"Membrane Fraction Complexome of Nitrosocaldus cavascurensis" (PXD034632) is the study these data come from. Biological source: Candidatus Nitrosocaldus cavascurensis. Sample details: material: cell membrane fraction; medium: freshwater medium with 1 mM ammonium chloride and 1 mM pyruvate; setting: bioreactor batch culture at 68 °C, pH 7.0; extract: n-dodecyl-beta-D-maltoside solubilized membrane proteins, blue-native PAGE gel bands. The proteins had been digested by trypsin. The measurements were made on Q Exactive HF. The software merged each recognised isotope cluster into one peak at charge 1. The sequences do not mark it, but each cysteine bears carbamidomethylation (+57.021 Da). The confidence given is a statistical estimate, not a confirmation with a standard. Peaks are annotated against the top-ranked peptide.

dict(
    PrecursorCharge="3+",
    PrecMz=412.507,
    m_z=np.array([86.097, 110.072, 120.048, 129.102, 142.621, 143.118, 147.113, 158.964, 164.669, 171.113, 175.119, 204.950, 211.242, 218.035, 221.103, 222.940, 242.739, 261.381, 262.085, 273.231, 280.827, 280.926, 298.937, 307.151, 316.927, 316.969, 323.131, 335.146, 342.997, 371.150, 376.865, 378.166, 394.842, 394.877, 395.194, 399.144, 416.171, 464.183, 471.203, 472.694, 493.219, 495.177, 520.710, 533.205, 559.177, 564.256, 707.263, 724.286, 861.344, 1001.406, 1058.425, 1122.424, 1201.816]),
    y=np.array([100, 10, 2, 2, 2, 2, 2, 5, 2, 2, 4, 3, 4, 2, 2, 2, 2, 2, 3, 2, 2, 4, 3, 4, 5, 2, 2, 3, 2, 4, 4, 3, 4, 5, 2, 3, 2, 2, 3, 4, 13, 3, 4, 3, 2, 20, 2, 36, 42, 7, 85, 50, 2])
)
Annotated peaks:
175.12: y(1)
493.22: y(4)
564.26: y(5)
724.29: y(6)
861.34: y(7)
533.21: y(9)^2+
1122.42: y(10)
171.11: b(2)
707.26: y(6)-17
1001.41: y(9)-64
1058.43: y(10)-64
143.12: a(2)
262.09: CT internal
399.14: GGM(ox)H internal
86.10: imm(L/I)
110.07: imm(H)
Assignment: IGGM(ox)HCAGCTR
Confidence in the match: 99%
PTMs: oxidation on M4; Molecular formula: C46H78N18O16S3; Calculated monoisotopic mass: 1234.5005 Da; Explained intensity: 79%; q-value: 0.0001; From protein: Copper-exporting P-type ATPase (copA, A0A2K5ANR8); Residues: 23-33; Organism: Candidatus Nitrosocaldus; Precursor neutral mass: 1234.499 Da; Stretches of unproven order: G3-M4, G8-T10